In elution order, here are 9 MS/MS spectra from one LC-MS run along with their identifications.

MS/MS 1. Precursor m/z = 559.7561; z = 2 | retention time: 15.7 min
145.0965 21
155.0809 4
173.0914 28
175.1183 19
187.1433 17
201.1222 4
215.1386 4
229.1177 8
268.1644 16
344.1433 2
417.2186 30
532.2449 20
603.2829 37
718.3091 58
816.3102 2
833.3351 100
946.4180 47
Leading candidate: ATLDDADQNR
Chance of being right: 99%
Mods: none; Error: -2.1 ppm; Bond coverage: 7 of 9
Peak assignments:
y1 +R 175.1183
y3 +QN 417.2186
y4 +D 532.2449
y5 +A 603.2829
y6 +D 718.3091
y7 +D 833.3351
y8 +L 946.4180
b2 +AT 173.0914
y7-NH3 816.3102
b2-H2O 155.0809
b3-H2O 268.1644
a2 145.0965
int(TL-CO) 187.1433
int(LD-CO) 201.1222
int(TL) 215.1386
int(LD) 229.1177
int(LDD) 344.1433

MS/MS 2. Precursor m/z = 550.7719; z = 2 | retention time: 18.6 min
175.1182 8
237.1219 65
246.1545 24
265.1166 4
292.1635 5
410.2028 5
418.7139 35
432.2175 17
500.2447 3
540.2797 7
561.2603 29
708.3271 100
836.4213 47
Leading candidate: TYKFEGEAR
Chance of being right: 99%
Mods: none; Error: -0.5 ppm; Bond coverage: 7 of 8
Peak assignments:
y1 +R 175.1182
y2 +A 246.1545
y4 +GE 432.2175
y5 +E 561.2603
y6 +F 708.3271
y7 +K 836.4213
y7++ 418.7139
y8++ +Y 500.2447
b2 +TY 265.1166
b4 +KF 540.2797
y7-NH3++ 410.2028
a2 237.1219
int(YK) 292.1635

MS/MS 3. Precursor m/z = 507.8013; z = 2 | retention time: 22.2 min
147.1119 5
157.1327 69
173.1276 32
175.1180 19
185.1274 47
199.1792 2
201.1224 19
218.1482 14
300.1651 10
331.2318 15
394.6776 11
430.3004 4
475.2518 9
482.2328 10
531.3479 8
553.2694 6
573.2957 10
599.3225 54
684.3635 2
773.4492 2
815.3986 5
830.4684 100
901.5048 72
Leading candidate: IAGGNATVIAK
Chance of being right: 99%
Mods: none; Error: +1.1 ppm; Bond coverage: 8 of 10
Peak assignments:
y1 +K 147.1119
y2 +A 218.1482
y3 +I 331.2318
y4 +V 430.3004
y5 +T 531.3479
y8 +GNA 773.4492
y9 +G 830.4684
y10 +A 901.5048
b2 +IA 185.1274
b8 684.3635
y2-NH3 201.1224
a2 157.1327

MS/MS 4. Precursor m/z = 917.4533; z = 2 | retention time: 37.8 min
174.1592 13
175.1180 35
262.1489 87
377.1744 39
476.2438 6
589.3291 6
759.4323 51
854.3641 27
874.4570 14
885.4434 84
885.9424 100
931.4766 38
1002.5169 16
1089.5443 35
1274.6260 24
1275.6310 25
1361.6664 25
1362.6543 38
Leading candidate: AGGSSLSGQSAGDGILVDSR
Chance of being right: 99%
Mods: none; Error: +3.1 ppm; Bond coverage: 12 of 19
Peak assignments:
y1 +R 175.1180
y2 +S 262.1489
y3 +D 377.1744
y4 +V 476.2438
y5 +L 589.3291
y7 +GI 759.4323
y8 +D 874.4570
y9 +G 931.4766
y10 +A 1002.5169
y11 +S 1089.5443
y13 +GQ 1274.6260
y14 +S 1361.6664
y13 iso1 1275.6310

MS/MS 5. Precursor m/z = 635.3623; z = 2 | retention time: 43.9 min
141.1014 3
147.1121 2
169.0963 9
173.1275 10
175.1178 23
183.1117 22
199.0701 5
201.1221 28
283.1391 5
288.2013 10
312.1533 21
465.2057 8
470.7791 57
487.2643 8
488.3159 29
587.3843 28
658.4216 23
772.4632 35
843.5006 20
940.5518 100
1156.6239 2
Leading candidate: LSEPANAVTVLR
Chance of being right: 99%
Mods: none; Error: +0.9 ppm; Bond coverage: 10 of 11
Peak assignments:
y1 +R 175.1178
y2 +L 288.2013
y4 +TV 488.3159
y5 +V 587.3843
y6 +A 658.4216
y7 +N 772.4632
y8 +A 843.5006
y9 +P 940.5518
y9++ 470.7791
y11 +SE 1156.6239
b2 +LS 201.1221
b2-H2O 183.1117
b3-H2O 312.1533
a2 173.1275
int(PA-CO) 141.1014
int(PA) 169.0963
int(PAN) 283.1391

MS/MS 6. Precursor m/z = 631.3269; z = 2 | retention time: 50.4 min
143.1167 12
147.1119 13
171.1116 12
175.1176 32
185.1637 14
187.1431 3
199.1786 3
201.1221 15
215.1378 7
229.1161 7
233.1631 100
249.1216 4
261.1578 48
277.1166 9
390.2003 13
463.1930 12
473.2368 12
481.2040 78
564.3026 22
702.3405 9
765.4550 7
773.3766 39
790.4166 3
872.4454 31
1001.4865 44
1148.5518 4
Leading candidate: LFEVATQYYK
Chance of being right: 99%
Mods: none; Error: +0.2 ppm; Bond coverage: 7 of 9
Peak assignments:
y1 +K 147.1119
y3 +YY 473.2368
y5 +TQ 702.3405
y6 +A 773.3766
y7 +V 872.4454
y8 +E 1001.4865
y9 +F 1148.5518
b2 +LF 261.1578
b3 +E 390.2003
a2 233.1631
int(VA-CO) 143.1167
int(VA) 171.1116
int(EV-CO) 201.1221
int(EV) 229.1161
int(FE-CO) 249.1216
int(FE) 277.1166

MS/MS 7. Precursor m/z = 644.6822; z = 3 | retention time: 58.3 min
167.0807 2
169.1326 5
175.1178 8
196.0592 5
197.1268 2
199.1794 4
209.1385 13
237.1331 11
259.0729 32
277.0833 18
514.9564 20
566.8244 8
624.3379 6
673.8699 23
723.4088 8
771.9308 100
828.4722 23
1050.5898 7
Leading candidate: EM[Oxidation]LPVVDRPSIEYIVR
Chance of being right: 90%
Mods: oxidation on M2; Error: +3.2 ppm; Bond coverage: 7 of 15
Peak assignments:
y1 +R 175.1178
y9++ 566.8244
y10++ +D 624.3379
y11++ +V 673.8699
y12++ +V 723.4088
y13++ +P 771.9308
y13+++ 514.9564
y14++ +L 828.4722
b2 +EM[Oxidation] 277.0833
b2-H2O 259.0729
int(PV-CO) 169.1326
int(PV) 197.1268

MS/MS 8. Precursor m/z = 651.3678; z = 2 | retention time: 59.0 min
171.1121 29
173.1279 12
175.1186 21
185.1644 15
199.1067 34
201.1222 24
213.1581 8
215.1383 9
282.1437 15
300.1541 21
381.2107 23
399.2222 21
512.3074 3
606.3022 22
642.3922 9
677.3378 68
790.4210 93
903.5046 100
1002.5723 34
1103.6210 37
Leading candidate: TPTVLLAC[Carbamidomethyl]LGTR
Chance of being right: 99%
Mods: carbamidomethylation on C8; Error: +2.9 ppm; Bond coverage: 7 of 11
Peak assignments:
y1 +R 175.1186
y5 606.3022
y6 +A 677.3378
y7 +L 790.4210
y8 +L 903.5046
y9 +V 1002.5723
y10 +T 1103.6210
b2 +TP 199.1067
b3 +T 300.1541
b4 +V 399.2222
b5 +L 512.3074
b3-H2O 282.1437
b4-H2O 381.2107
a2 171.1121
int(TV-CO) 173.1279
int(VL-CO) 185.1644
int(TV) 201.1222
int(VL) 213.1581

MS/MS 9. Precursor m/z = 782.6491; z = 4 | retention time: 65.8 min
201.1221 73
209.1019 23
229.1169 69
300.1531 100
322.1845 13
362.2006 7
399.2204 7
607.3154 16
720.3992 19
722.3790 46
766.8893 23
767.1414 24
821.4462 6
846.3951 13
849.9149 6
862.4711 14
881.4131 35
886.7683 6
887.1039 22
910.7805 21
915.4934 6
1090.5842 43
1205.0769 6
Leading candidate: DLAVAHIAALDYLAGGRDM[Oxidation]AEHVFNVGTGK
Chance of being right: 90%
Mods: oxidation on M19; Error: +3.7 ppm; Bond coverage: 12 of 29
Peak assignments:
y4 362.2006
y7 +FNV 722.3790
y8 +V 821.4462
y17++ 881.4131
y25+++ 886.7683
b2 +DL 229.1169
b3 +A 300.1531
b4 +V 399.2204
b6 +AH 607.3154
b7 +I 720.3992
b9 +AA 862.4711
b11 +LD 1090.5842
a2 201.1221
int(AH) 209.1019
int(AHI) 322.1845

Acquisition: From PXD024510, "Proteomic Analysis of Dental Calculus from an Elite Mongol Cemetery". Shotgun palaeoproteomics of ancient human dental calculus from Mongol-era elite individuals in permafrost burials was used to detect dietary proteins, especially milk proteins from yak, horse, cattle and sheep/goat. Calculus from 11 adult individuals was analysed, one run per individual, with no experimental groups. Sample details: organism: Homo sapiens; material: dental calculus (archaeological); extract: SP3 protein extraction, trypsin digest. Protein cleavage by trypsin.